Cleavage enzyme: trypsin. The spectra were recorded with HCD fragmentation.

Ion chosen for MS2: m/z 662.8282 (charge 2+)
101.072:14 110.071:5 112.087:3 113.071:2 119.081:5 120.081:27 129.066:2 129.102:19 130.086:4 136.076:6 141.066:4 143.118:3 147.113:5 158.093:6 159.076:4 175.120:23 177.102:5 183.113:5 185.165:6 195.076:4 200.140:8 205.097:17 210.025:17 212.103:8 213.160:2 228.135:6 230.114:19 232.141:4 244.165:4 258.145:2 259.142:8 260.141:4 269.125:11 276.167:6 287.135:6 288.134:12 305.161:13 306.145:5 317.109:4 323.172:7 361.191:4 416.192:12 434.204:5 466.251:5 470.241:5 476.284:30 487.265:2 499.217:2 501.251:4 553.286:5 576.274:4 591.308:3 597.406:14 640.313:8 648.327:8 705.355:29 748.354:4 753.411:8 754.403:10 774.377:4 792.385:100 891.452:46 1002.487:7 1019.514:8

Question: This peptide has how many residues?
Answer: 13 residues long.

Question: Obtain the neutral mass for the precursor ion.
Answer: By the relation M = (m/z − 1.00728) × 2, M is 1323.642 Da.

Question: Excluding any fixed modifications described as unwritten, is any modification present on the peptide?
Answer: Modifications to report: none.

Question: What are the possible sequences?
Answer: FGTQVSGGDTVTR
Reliability: confident, 99%
Alternatives: none

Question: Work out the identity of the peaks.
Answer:
- 792.385: y8
- 891.452: y9
- 476.284: y4
- 705.355: y7
- 120.081: F immonium
- 175.120: y1
- 230.114: int. TQ
- 205.097: b2
- 101.072: Q immonium
- 416.192: b4-H2O
- 288.134: b3-H2O
- 269.125: int. GTQ-H2O
- 648.327: y6
- 212.103: int. TQ-H2O
- 200.140: int. QV-CO
- 1019.514: y10
- 259.142: y2-NH3
- 1002.487: y10-NH3
- 287.135: int. GTQ
- 276.167: y2
- 158.093: y1-NH3
- 228.135: int. QV
- 306.145: b3
- 177.102: a2
- 434.204: b4
- 774.377: y8-H2O
- 159.076: int. GT
- 317.109: int. SGGD
- 501.251: y10-H2O++
- 141.066: int. GT-H2O
- 591.308: y5
- 112.087: R-NH3 immonium

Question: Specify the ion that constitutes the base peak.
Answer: m/z: 792.385 | Ion: y8 | Description: the last 8 residues (SGGDTVTR), charge 1+

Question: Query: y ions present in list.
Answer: y1, y2, y4, y5, y6, y7, y8, y9 and y10.

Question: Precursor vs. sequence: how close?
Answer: The theoretical m/z is 662.8282, which gives an error of 0.0 ppm.

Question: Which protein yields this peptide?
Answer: Deleted in lung and esophageal cancer protein 1 (DLEC1, Q9Y238), residues 1263 to 1275.